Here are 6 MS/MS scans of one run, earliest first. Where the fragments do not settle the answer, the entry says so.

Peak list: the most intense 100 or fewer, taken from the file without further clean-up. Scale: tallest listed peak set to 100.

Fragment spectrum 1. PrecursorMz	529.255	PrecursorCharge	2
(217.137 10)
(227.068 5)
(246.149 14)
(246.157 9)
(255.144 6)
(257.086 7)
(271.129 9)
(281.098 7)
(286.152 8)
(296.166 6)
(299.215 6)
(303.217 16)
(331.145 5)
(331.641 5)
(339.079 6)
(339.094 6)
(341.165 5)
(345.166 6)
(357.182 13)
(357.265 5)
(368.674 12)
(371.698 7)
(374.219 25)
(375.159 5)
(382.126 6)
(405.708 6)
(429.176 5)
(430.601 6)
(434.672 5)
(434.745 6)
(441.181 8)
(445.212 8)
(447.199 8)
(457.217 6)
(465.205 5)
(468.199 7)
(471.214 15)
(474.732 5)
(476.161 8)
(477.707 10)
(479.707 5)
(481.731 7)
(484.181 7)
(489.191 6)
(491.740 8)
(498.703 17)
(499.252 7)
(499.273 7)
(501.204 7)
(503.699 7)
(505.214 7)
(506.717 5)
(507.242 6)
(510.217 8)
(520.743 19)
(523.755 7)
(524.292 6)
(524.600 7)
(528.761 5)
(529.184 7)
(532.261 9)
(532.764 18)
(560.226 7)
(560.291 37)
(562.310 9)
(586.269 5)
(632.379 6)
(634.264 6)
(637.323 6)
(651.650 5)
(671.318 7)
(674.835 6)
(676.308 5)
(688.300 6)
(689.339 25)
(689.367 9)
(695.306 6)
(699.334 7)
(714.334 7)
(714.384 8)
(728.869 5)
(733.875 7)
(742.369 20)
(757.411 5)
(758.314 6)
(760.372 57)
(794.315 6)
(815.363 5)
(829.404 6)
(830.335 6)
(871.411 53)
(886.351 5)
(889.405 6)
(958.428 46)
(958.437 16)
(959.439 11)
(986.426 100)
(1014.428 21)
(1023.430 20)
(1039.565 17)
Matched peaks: none made
Best match: unassigned

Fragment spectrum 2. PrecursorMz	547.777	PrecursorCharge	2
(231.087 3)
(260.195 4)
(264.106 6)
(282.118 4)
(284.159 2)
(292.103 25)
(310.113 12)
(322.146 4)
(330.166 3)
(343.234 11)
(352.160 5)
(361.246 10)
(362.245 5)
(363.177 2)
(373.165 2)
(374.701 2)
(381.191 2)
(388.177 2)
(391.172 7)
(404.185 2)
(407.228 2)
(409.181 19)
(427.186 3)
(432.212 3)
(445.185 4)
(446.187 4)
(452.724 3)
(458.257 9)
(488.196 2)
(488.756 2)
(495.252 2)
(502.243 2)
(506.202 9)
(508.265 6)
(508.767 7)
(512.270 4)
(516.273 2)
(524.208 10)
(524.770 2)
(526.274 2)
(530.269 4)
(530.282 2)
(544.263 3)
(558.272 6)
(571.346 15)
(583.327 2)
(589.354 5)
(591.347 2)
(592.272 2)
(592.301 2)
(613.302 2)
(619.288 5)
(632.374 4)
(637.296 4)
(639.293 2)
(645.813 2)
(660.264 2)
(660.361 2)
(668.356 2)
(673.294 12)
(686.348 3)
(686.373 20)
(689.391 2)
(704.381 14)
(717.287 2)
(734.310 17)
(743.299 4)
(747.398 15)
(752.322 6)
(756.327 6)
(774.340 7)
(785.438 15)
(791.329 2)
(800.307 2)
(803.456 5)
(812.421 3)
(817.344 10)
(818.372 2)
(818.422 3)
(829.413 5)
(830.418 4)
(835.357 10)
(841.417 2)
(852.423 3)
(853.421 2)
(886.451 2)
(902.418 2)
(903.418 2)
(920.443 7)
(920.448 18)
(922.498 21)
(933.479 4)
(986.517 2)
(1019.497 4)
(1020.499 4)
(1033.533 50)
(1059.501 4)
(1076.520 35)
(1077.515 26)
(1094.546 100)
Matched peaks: 260.20 (y2); 361.25 (y3); 458.26 (y4); 571.35 (y5); 686.37 (y6); 785.44 (y7); 922.50 (y8); 310.11 (b3); 409.18 (b4); 524.21 (b5); 637.30 (b6); 734.31 (b7); 835.36 (b8); 343.23 (y3-H2O); 668.36 (y6-H2O); 1019.50 (y9-H2O); 292.10 (b3-H2O); 391.17 (b4-H2O); 506.20 (b5-H2O); 619.29 (b6-H2O); 817.34 (b8-H2O); 282.12 (a3); 1094.55 (parent); 352.16 (internal DHV); 362.25 (y3 iso1); 1020.50 (y9-H2O iso1)
Best match: GDHVDLD(-h2o)TLK (confidence 0.60); GDHVDLDT(-h2o)LK (confidence 0.25)

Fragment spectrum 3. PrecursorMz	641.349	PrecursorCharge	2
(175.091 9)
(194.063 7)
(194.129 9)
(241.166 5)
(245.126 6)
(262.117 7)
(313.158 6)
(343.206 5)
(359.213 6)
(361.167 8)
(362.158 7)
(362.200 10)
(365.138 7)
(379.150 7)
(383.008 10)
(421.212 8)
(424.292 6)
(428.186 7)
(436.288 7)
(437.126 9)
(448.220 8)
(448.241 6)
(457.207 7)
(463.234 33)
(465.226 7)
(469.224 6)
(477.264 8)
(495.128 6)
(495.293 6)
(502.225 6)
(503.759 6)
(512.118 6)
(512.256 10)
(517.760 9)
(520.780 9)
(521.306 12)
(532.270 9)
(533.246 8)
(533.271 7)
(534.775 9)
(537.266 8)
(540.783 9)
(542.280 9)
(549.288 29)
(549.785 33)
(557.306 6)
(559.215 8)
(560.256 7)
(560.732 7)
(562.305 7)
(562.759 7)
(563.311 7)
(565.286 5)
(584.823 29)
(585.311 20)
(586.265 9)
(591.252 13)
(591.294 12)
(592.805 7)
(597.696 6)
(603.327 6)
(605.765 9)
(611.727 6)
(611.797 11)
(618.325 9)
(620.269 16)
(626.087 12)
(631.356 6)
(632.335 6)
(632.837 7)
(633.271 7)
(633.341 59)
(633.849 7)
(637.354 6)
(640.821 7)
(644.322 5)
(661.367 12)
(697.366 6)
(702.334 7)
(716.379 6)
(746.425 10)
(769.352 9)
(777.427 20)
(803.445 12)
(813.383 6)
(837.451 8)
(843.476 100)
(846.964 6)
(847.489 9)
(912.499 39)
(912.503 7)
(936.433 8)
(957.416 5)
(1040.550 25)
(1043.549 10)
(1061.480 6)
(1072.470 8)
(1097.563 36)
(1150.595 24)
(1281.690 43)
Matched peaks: 463.23 (y4); 562.31 (y5); 633.34 (y6); 746.43 (y7); 843.48 (y8); 912.50 (y9); 1040.55 (y10); 520.78 (y10++); 1097.56 (y11); 549.29 (y11++); 584.82 (y12++); 448.24 (y9-NH3++); 540.78 (y11-NH3++); 1150.60 (y12-H2O); 421.21 (b5-H2O); 631.36 (b7-H2O); 632.34 (parent-H2O++); 632.84 (parent-NH3++); 549.79 (y11++ iso1)
Best match: IAGQS(-h2o)PLAVAMNK (confidence 0.90)

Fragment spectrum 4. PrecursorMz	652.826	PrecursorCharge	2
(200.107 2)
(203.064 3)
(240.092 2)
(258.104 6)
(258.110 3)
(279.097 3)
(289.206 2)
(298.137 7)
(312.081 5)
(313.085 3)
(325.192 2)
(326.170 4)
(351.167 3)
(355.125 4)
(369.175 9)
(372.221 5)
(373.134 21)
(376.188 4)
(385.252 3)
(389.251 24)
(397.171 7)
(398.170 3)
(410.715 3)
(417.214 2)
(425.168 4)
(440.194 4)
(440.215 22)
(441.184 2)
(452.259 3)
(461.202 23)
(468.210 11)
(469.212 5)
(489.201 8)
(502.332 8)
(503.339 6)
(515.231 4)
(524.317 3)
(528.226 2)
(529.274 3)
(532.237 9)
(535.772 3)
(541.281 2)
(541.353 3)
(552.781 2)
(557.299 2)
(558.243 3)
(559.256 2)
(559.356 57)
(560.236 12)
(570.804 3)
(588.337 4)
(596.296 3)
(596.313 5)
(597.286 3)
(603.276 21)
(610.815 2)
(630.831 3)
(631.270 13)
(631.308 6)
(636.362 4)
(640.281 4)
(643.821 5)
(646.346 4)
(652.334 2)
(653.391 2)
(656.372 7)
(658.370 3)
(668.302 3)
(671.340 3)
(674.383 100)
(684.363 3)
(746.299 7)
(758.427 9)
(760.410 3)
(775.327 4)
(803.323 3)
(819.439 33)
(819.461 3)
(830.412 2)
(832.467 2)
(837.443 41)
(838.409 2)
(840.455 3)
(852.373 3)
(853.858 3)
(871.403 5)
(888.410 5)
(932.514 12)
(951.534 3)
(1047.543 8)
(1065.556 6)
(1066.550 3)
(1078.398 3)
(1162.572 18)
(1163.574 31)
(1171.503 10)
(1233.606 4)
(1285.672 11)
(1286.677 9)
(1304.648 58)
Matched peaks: none made
Best match: unknown

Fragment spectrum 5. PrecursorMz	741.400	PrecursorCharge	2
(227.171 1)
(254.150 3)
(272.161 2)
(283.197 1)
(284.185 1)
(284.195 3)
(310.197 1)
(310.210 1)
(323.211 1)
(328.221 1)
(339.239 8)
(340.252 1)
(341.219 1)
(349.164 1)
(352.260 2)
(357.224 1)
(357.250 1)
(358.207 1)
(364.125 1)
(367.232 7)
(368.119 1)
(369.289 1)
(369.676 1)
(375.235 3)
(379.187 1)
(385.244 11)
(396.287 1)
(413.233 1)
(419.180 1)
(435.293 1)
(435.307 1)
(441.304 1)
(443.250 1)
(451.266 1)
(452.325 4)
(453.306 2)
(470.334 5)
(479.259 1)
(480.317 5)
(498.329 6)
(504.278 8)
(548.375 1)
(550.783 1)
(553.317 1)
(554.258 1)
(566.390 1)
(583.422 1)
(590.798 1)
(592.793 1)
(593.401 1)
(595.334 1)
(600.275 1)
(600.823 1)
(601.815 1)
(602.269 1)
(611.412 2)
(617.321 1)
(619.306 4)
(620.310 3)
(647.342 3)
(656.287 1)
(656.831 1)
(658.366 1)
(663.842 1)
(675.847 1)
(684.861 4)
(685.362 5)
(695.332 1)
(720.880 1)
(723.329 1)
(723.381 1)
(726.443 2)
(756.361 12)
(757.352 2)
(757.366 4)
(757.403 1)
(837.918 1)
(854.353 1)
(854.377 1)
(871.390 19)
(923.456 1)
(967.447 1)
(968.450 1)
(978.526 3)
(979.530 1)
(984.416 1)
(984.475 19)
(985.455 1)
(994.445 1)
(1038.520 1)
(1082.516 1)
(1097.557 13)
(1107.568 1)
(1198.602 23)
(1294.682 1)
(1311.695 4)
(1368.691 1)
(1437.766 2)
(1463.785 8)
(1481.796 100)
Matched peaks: 375.24 (y3); 504.28 (y4); 619.31 (y5); 756.36 (y6); 871.39 (y7); 984.48 (y8); 1097.56 (y9); 1198.60 (y10); 1311.70 (y11); 684.86 (y12++); 284.20 (b3); 385.24 (b4); 498.33 (b5); 611.41 (b6); 726.44 (b7); 978.53 (b9); 1107.57 (b10); 357.22 (y3-H2O); 358.21 (y3-NH3); 369.68 (y6-H2O++); 854.35 (y7-NH3); 967.45 (y8-NH3); 590.80 (y10-H2O++); 647.34 (y11-H2O++); 675.85 (y12-H2O++); 367.23 (b4-H2O); 480.32 (b5-H2O); 593.40 (b6-H2O); 357.25 (a4); 470.33 (a5); 583.42 (a6); 1481.80 (parent); 254.15 (internal GLT-H2O); 272.16 (internal GLT); 310.21 (internal LTL-H2O); 328.22 (internal LTL); 368.12 (internal DHD); 441.30 (internal LTLL); 443.25 (internal TLLD); 479.26 (internal LLDH); 620.31 (y5 iso1); 685.36 (y12++ iso1); 757.37 (y6 iso1); 968.45 (y8-NH3 iso1); 979.53 (b9 iso1)
Best match: LGLTLLDHDETVR (confidence 0.99)

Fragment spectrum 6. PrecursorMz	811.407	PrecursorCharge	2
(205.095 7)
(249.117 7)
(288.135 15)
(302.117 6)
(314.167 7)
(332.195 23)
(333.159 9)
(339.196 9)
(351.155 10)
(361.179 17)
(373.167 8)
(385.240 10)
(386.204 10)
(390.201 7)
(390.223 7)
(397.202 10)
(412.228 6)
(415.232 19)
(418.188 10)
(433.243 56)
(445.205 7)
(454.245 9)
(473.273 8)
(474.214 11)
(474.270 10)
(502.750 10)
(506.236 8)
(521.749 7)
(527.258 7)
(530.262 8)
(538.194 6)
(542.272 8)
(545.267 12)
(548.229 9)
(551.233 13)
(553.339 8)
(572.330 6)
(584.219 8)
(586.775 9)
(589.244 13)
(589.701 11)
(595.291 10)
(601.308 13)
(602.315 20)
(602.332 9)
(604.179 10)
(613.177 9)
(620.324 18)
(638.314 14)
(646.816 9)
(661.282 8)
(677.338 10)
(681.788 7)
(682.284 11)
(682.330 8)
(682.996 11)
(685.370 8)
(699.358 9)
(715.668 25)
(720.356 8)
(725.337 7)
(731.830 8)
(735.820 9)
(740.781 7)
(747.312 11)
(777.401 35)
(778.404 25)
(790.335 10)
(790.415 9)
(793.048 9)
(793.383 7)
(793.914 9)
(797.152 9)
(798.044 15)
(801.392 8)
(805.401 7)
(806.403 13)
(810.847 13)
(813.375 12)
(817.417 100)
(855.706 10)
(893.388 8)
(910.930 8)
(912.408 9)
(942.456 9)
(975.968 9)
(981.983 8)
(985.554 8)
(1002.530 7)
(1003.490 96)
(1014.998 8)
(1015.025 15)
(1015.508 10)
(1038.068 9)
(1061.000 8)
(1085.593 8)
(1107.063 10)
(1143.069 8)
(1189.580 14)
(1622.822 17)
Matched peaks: 361.18 (y3); 474.27 (y4); 817.42 (y8); 1003.49 (y9); 1189.58 (y10); 595.29 (y10++); 332.20 (b3); 433.24 (b4); 805.40 (b6); 685.37 (y7-H2O); 586.78 (y10-NH3++); 415.23 (b4-H2O); 601.31 (b5-H2O); 777.40 (a6); 474.21 (internal TWW); 778.40 (a6 iso1)
Best match: AIFTWWNGATLGQ(deam)R (confidence 0.65); AIFTWWN(deam)GATLGQR (confidence 0.10)

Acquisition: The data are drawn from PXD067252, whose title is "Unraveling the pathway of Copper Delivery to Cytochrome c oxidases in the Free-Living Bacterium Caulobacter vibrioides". Organism of origin: Caulobacter vibrioides NA1000. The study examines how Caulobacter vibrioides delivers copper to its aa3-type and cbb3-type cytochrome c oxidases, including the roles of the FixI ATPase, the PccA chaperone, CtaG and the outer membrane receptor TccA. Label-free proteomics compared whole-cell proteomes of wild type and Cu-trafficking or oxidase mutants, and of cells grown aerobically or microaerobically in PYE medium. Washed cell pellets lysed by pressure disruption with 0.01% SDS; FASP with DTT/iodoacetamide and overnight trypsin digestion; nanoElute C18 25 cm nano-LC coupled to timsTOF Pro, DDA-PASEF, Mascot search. The digestion used trypsin. Instrument: timsTOF Pro.